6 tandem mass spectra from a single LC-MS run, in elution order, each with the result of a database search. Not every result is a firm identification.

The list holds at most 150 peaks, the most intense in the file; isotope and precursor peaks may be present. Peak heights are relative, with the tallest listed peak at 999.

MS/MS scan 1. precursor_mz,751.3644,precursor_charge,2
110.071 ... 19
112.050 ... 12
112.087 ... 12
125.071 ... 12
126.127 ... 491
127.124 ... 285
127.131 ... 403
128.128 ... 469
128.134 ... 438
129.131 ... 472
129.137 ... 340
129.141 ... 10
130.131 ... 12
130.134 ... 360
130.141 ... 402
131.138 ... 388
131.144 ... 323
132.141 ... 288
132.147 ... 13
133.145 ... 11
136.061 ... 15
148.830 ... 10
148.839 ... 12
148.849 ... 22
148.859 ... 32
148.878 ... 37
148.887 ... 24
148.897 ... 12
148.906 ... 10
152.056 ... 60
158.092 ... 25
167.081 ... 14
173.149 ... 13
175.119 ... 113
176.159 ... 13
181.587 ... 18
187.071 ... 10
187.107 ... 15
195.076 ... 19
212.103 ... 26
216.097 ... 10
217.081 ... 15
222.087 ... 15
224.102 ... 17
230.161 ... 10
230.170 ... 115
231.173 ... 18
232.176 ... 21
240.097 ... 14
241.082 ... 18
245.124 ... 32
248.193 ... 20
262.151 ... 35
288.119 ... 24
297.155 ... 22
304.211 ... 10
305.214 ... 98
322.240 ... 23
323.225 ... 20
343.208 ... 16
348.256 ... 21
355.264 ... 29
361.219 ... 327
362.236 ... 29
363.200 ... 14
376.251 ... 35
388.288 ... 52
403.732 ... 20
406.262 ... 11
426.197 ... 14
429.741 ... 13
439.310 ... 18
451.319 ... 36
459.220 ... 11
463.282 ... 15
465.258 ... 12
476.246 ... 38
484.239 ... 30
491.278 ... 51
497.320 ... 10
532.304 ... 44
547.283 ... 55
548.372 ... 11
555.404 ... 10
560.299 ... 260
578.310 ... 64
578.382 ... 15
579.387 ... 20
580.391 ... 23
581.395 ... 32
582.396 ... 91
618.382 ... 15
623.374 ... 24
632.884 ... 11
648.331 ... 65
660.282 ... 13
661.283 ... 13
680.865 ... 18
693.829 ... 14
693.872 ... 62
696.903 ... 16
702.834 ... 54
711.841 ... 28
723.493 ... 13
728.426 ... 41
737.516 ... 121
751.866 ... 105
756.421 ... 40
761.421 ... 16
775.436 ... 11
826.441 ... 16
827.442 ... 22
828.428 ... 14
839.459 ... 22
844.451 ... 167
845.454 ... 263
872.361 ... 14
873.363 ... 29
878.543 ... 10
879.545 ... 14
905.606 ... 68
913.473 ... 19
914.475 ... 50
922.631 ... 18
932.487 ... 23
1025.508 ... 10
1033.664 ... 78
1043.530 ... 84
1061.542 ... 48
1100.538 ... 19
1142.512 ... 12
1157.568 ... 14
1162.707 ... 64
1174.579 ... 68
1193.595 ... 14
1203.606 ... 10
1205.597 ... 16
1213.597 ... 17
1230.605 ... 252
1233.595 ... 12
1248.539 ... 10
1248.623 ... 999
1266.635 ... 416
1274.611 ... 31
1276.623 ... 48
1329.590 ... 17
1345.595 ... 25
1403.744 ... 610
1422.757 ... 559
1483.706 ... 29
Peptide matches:
- (+304.21)-GES(+79.97)PVTADVSR [very high, 99%]
Precursor error: -0.2 ppm
Fragment ions: y1 = 175.119, y2 = 262.151, y3 = 361.219, y4 = 476.246, y5 = 547.283, y6 = 648.331, y8 = 844.451, b1 = 362.236, b2 = 491.278, y1-NH3 = 158.092, y2-NH3 = 245.124, y3-H2O = 343.208, y4-NH3 = 459.220, y8-H2O = 826.441, y9-H3PO4 = 913.473, b3-H3PO4 = 560.299, b5-H3PO4 = 756.421, b8-H3PO4 = 1043.530, a2 = 463.282, internal-TAD = 288.119, internal-PVTAD = 484.239, imm(R-NH3) = 112.087, intact tag = 305.214, reporter = 126.127, reporter = 127.124, reporter = 127.131, reporter = 128.128, reporter = 128.134, reporter = 129.131, reporter = 129.137, reporter = 129.141, reporter = 130.131, reporter = 130.134, reporter = 130.141, reporter = 131.138, reporter = 131.144, reporter = 132.141, reporter = 132.147, reporter = 133.145

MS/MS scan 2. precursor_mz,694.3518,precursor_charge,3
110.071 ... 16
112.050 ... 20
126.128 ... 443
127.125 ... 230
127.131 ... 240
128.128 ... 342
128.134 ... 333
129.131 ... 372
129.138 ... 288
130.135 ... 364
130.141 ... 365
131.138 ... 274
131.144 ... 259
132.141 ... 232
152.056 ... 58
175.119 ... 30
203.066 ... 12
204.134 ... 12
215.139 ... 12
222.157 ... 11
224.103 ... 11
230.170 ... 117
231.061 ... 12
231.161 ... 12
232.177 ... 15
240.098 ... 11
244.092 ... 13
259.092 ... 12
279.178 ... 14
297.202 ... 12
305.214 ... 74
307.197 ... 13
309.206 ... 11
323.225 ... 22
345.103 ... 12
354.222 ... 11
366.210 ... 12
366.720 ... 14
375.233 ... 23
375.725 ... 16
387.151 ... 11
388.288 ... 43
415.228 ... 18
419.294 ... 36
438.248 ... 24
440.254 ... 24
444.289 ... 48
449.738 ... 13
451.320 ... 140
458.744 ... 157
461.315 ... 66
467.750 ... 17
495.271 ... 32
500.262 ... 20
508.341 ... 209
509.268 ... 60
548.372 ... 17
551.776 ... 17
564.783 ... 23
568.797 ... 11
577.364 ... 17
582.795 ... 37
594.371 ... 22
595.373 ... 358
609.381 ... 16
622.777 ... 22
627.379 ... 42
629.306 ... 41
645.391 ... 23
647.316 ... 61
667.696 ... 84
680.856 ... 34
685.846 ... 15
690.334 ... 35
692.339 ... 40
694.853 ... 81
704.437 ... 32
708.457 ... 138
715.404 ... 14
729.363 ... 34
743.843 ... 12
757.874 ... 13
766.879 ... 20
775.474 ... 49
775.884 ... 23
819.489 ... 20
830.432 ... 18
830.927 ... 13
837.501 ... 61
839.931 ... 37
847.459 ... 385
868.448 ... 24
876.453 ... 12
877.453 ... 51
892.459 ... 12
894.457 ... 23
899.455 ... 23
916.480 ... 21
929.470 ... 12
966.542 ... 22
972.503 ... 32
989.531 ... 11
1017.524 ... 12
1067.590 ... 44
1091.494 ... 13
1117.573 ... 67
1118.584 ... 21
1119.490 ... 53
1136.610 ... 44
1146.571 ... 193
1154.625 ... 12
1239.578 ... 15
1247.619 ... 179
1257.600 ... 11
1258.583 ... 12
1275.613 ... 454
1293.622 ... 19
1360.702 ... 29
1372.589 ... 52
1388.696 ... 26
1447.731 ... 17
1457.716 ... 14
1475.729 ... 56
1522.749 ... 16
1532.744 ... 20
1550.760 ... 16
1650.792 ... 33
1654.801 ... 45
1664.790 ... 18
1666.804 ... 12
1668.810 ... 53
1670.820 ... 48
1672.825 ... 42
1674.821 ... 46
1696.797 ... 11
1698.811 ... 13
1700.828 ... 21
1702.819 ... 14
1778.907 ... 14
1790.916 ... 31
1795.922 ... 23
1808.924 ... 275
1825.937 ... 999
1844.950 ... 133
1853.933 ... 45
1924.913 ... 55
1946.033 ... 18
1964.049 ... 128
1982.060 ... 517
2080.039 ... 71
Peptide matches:
- (+304.21)-RPSSDS(+79.97)TEELSGK(+304.21) [very high, 98%]
Precursor error: +0.0 ppm
Fragment ions: y1 = 451.320, y2 = 508.341, y3 = 595.373, y4 = 708.457, y5 = 837.501, y6 = 966.542, y7 = 1067.590, b1 = 461.315, b1++ = 231.161, b4++ = 366.720, b5 = 847.459, b8++ = 622.777, b10++ = 743.843, y3-H2O = 577.364, y5-H2O = 819.489, y8-H3PO4 = 1136.610, y12-H3PO4 = 1522.749, b4-NH3 = 715.404, b5-NH3 = 830.432, b5-H2O++ = 415.228, b6-H3PO4 = 916.480, b6-H3PO4++ = 458.744, b7-H3PO4 = 1017.524, b7-H3PO4++ = 509.268, b8-H3PO4 = 1146.571, b9-H3PO4 = 1275.613, b10-H3PO4 = 1388.696, b11-H3PO4 = 1475.729, b12-H3PO4 = 1532.744, b12-H3PO4++ = 766.879, internal-PSSD = 387.151, intact tag = 305.214, reporter = 126.128, reporter = 127.125, reporter = 127.131, reporter = 128.128, reporter = 128.134, reporter = 129.131, reporter = 129.138, reporter = 130.135, reporter = 130.141, reporter = 131.138, reporter = 131.144, reporter = 132.141

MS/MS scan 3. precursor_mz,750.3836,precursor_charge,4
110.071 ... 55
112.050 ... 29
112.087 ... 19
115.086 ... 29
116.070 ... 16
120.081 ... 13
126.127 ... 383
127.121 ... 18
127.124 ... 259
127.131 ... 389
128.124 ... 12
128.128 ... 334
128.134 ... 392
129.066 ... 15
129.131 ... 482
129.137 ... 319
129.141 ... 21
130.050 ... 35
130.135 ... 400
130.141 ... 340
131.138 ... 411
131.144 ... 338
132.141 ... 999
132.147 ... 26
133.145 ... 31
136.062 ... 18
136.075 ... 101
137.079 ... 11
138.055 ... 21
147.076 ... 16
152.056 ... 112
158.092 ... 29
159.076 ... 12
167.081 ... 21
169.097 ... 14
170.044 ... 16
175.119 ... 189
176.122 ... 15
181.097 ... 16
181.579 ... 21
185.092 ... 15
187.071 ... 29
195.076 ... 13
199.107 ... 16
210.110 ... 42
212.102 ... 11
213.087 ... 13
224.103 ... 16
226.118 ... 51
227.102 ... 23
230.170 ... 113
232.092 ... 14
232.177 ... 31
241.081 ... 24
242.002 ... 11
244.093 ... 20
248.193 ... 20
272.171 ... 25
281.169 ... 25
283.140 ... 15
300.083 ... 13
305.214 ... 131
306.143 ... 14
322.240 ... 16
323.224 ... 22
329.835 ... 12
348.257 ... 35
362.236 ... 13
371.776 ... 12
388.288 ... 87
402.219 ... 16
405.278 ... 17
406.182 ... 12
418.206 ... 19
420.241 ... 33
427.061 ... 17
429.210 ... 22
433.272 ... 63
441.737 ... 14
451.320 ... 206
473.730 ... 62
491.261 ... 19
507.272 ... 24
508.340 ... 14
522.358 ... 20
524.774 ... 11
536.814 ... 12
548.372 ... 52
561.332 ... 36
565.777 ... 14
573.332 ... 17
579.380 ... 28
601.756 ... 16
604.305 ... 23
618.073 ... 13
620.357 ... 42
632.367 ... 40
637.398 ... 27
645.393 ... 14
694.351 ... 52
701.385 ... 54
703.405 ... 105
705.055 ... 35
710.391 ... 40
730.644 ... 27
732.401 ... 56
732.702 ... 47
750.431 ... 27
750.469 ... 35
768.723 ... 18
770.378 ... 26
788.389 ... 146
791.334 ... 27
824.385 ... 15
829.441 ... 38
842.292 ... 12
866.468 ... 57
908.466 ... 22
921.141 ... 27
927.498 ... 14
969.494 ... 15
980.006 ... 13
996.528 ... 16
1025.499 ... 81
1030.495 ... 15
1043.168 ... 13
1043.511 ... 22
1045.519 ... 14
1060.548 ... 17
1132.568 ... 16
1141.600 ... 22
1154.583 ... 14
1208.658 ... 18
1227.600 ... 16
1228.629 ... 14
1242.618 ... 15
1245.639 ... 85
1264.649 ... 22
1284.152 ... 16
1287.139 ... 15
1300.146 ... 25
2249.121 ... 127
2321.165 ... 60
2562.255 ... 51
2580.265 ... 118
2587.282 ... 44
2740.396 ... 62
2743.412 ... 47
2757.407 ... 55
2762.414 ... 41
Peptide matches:
- (+304.21)-DSLPSGPREEAK(+304.21)PAS(+79.97)PSSVQDR [high, 90%]
Precursor error: -0.0 ppm
Fragment ions: y1 = 175.119, y3 = 418.206, y5 = 604.305, y7 = 788.389, b1 = 420.241, b2 = 507.272, b3 = 620.357, y1-NH3 = 158.092, y7-H2O = 770.378, y8-H3PO4++ = 429.210, y10-H3PO4 = 1025.499, y13-H3PO4++ = 829.441, y21-NH3 = 2562.255, imm(R-NH3) = 112.087, intact tag = 305.214, reporter = 126.127, reporter = 127.121, reporter = 127.124, reporter = 127.131, reporter = 128.124, reporter = 128.128, reporter = 128.134, reporter = 129.131, reporter = 129.137, reporter = 129.141, reporter = 130.135, reporter = 130.141, reporter = 131.138, reporter = 131.144, reporter = 132.141, reporter = 132.147, reporter = 133.145, y1 M+1 = 176.122

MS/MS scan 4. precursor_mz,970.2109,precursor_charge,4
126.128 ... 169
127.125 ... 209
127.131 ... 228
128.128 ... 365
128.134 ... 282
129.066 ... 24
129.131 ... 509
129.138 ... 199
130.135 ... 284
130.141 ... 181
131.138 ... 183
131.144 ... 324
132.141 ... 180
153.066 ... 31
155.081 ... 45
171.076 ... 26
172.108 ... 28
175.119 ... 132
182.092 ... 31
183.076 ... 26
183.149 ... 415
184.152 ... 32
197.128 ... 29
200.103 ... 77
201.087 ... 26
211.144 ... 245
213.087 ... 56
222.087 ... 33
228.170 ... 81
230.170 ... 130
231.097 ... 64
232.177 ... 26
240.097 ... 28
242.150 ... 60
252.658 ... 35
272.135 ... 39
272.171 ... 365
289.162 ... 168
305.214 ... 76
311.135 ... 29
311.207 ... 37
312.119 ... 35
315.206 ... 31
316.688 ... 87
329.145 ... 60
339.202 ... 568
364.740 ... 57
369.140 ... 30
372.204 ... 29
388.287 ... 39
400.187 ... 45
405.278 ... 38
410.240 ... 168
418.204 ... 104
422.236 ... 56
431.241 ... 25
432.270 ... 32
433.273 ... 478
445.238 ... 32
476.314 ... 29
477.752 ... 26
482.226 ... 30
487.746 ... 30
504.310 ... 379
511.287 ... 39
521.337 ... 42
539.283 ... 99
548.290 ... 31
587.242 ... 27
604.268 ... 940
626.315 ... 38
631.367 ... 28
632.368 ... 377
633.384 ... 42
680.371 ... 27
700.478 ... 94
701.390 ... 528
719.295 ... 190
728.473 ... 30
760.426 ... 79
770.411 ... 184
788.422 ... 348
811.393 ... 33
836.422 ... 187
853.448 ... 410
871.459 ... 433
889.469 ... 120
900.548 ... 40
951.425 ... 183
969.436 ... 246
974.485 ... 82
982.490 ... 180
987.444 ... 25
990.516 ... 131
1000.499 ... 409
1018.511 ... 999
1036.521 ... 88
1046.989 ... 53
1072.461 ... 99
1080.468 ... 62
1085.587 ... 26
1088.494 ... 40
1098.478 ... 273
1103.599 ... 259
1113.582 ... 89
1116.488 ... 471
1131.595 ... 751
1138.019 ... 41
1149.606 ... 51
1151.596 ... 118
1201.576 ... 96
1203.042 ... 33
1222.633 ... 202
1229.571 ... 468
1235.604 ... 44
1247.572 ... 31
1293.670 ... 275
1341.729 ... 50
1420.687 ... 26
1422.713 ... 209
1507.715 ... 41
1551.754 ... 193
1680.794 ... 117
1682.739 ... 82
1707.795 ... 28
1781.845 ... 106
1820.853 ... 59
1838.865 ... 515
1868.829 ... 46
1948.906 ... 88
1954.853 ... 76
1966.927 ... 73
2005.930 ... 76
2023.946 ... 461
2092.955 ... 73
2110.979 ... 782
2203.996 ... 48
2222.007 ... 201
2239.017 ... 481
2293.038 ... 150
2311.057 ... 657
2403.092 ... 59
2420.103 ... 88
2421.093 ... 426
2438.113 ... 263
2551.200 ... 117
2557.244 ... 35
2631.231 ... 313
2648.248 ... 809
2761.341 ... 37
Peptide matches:
- (+304.21)-QAQS(+79.97)STEIPLQAESGQGTEEEAAK(+304.21)DGEENR [high, 85%]
- (+304.21)-QAQSS(+79.97)TEIPLQAESGQGTEEEAAK(+304.21)DGEENR [very low, 15%]
Precursor error: -0.1 ppm
Fragment ions (best match): y1 = 175.119, y2 = 289.162, y3 = 418.204, y5 = 604.268, y6 = 719.295, y7 = 1151.596, y8 = 1222.633, y9 = 1293.670, y10 = 1422.713, y11 = 1551.754, y12 = 1680.794, y13 = 1781.845, y14 = 1838.865, y15 = 1966.927, y16 = 2023.946, y17 = 2110.979, y19 = 2311.057, b1 = 433.273, b2 = 504.310, b3 = 632.368, b6 = 987.444, b7 = 1116.488, b8 = 1229.571, y2-NH3 = 272.135, y5-NH3 = 587.242, y14-H2O = 1820.853, y15-H2O = 1948.906, y16-H2O = 2005.930, y17-H2O = 2092.955, y17-H2O++ = 1046.989, y18-H2O = 2222.007, y19-H2O = 2293.038, y20-H2O = 2421.093, y22-H2O = 2631.231, b4-H3PO4 = 701.390, b5-H3PO4 = 788.422, b6-H3PO4 = 889.469, b7-H3PO4 = 1018.511, b7-H2O = 1098.478, b8-H3PO4 = 1131.595, b10-H3PO4 = 1341.729, b20-H2O = 2438.113, a1 = 405.278, a2 = 476.314, a7 = 1088.494, a8 = 1201.576, internal-AQ-CO = 172.108, internal-AE-H2O = 183.076, internal-IP-CO = 183.149, internal-AQ = 200.103, internal-AE = 201.087, internal-IP = 211.144, internal-TE-H2O = 213.087, internal-TE = 231.097, internal-LQ = 242.150, internal-QAE-H2O = 311.135, internal-QAE = 329.145, internal-PLQ = 339.202, internal-PLQA = 410.240, internal-PLQAE = 539.283, internal-PLQAES = 626.315, intact tag = 305.214, reporter = 126.128, reporter = 127.125, reporter = 127.131, reporter = 128.128, reporter = 128.134, reporter = 129.131, reporter = 129.138, reporter = 130.135, reporter = 130.141, reporter = 131.138, reporter = 131.144, reporter = 132.141, internal-IP-CO M+1 = 184.152

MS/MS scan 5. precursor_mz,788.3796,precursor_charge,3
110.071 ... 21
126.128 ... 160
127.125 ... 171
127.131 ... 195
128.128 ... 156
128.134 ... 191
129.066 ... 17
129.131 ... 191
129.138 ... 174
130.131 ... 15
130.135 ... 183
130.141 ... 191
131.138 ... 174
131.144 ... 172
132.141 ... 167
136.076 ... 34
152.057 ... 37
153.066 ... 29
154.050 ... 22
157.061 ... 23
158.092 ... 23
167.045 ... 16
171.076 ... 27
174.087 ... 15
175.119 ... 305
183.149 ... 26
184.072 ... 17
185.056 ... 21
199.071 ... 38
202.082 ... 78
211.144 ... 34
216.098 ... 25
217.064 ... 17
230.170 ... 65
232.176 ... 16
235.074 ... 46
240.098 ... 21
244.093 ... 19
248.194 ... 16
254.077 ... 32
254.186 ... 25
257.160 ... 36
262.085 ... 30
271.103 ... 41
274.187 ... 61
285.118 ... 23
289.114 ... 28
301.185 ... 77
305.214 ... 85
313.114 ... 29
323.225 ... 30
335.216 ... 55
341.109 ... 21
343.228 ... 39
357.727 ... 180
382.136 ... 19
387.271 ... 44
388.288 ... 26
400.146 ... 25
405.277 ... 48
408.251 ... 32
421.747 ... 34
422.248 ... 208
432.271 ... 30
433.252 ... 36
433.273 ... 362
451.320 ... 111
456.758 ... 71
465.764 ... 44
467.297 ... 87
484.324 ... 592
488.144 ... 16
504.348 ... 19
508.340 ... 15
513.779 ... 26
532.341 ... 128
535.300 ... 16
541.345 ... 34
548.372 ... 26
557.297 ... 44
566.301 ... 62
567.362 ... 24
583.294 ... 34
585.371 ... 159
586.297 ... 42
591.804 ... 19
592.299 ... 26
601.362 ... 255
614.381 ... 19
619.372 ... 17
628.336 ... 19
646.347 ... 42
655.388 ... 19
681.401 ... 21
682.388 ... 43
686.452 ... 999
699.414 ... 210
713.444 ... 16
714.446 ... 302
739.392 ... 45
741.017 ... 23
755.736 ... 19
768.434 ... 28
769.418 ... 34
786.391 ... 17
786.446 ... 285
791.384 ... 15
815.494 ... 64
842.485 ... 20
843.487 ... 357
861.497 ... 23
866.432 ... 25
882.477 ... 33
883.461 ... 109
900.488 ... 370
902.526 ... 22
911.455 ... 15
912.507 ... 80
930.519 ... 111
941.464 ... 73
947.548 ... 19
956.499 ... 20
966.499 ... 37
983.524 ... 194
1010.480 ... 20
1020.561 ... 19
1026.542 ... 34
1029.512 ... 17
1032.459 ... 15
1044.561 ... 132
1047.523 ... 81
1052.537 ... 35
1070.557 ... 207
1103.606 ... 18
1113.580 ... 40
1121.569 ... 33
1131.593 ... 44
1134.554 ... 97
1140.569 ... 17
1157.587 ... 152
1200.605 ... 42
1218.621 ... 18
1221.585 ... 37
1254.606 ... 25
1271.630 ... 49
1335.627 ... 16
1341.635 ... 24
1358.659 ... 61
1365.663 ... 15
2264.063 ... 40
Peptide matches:
- (+304.21)-QVS(+79.97)LESNSSM(+15.99)NSNTPLVR [very high, 99%]
Precursor error: +0.4 ppm
Fragment ions: y1 = 175.119, y2 = 274.187, y3 = 387.271, y4 = 484.324, y5 = 585.371, y6 = 699.414, y7 = 786.446, y8 = 900.488, y9 = 1047.523, y10 = 1134.554, y11 = 1221.585, y12 = 1335.627, b1 = 433.273, b2 = 532.341, b5 = 941.464, y1-NH3 = 158.092, y2-NH3 = 257.160, y4-NH3 = 467.297, y5-H2O = 567.362, y6-H2O = 681.401, y6-NH3 = 682.388, y7-H2O = 768.434, y7-NH3 = 769.418, y8-H2O = 882.477, y8-NH3 = 883.461, y9-CH4SO = 983.524, y9-H2O = 1029.512, y10-CH4SO = 1070.557, y11-CH4SO = 1157.587, y12-CH4SO = 1271.630, y13-CH4SO = 1358.659, b3-H3PO4 = 601.362, b4-H3PO4 = 714.446, b5-H3PO4 = 843.487, b6-H3PO4 = 930.519, b6-H2O = 1010.480, b7-H3PO4 = 1044.561, b8-H3PO4 = 1131.593, b9-H3PO4 = 1218.621, b10-H3PO4 = 1365.663, a1 = 405.277, a2 = 504.348, internal-SN-CO = 174.087, internal-PL-CO = 183.149, internal-SN-H2O = 184.072, internal-SN = 202.082, internal-PL = 211.144, internal-NT = 216.098, internal-SM(+15.99)-H2O = 217.064, internal-SM(+15.99) = 235.074, internal-M(+15.99)N = 262.085, internal-SNS-H2O = 271.103, internal-SNS = 289.114, intact tag = 305.214, reporter = 126.128, reporter = 127.125, reporter = 127.131, reporter = 128.128, reporter = 128.134, reporter = 129.131, reporter = 129.138, reporter = 130.131, reporter = 130.135, reporter = 130.141, reporter = 131.138, reporter = 131.144, reporter = 132.141

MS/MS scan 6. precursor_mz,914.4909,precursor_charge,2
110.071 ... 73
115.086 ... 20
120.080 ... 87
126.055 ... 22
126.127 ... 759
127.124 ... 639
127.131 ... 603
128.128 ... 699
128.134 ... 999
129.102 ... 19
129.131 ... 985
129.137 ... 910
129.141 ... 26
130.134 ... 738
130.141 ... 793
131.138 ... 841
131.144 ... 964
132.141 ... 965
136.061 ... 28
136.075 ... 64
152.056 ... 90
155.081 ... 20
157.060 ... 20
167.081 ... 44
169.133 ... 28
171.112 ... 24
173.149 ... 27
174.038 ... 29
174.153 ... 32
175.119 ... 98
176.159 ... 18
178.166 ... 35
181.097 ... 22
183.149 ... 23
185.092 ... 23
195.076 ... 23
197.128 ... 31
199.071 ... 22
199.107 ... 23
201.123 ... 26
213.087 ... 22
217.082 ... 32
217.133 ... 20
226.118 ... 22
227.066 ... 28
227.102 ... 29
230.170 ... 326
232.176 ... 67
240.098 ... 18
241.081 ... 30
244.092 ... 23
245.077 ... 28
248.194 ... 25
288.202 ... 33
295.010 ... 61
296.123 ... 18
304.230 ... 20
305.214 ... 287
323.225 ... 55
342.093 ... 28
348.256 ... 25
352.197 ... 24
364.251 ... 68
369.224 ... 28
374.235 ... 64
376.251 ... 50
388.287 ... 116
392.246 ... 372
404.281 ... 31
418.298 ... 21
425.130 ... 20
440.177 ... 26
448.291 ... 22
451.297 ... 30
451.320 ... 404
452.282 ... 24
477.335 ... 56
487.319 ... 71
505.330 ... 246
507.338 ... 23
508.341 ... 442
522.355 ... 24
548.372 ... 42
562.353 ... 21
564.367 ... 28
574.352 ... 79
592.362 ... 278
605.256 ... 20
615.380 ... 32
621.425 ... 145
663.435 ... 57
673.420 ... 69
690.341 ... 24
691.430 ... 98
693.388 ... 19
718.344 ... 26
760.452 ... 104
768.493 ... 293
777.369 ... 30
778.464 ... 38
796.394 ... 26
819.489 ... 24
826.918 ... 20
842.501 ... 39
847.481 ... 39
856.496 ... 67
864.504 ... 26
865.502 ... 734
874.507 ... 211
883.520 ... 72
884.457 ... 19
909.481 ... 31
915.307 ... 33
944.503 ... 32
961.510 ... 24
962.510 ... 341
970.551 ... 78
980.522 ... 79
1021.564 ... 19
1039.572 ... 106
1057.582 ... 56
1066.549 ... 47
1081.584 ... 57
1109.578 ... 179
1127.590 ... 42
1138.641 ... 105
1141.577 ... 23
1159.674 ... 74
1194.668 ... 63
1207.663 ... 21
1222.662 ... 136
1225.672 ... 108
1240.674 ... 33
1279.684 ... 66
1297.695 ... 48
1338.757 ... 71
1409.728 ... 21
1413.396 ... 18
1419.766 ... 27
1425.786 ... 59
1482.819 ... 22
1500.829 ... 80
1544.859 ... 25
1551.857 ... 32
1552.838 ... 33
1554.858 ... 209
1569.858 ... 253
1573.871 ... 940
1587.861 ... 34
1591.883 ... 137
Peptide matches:
- (+304.21)-SLSVS(+79.97)SDFLGK(+304.21) [low, 60%]
- (+304.21)-SLSVSS(+79.97)DFLGK(+304.21) [very low, 35%]
Fragment ions (best match): y1 = 451.320, y2 = 508.341, y3 = 621.425, y4 = 768.493, y5 = 883.520, y6 = 970.551, b1 = 392.246, b2 = 505.330, b3 = 592.362, b4 = 691.430, y7-H3PO4 = 1039.572, y8-H3PO4 = 1138.641, y9-H3PO4 = 1225.672, y10-H3PO4 = 1338.757, b2-H2O = 487.319, b3-H2O = 574.352, b4-H2O = 673.420, b5-H3PO4 = 760.452, b6-H3PO4 = 847.481, b7-H3PO4 = 962.510, b8-H3PO4 = 1109.578, b9-H3PO4 = 1222.662, b10-H3PO4 = 1279.684, a1 = 364.251, a2 = 477.335, a3 = 564.367, a4 = 663.435, precursor-H3PO4++ = 865.502, internal-LG = 171.112, internal-LS = 201.123, imm(F) = 120.080, intact tag = 305.214, reporter = 126.127, reporter = 127.124, reporter = 127.131, reporter = 128.128, reporter = 128.134, reporter = 129.131, reporter = 129.137, reporter = 129.141, reporter = 130.134, reporter = 130.141, reporter = 131.138, reporter = 131.144, reporter = 132.141

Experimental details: Derived from Mus musculus. Experimental condition: material: chondrocytes; extract: phosphopeptide enriched (Fe-NTA); fraction: 03. The proteins had been digested by trypsin. Source instrument: Orbitrap Fusion Lumos.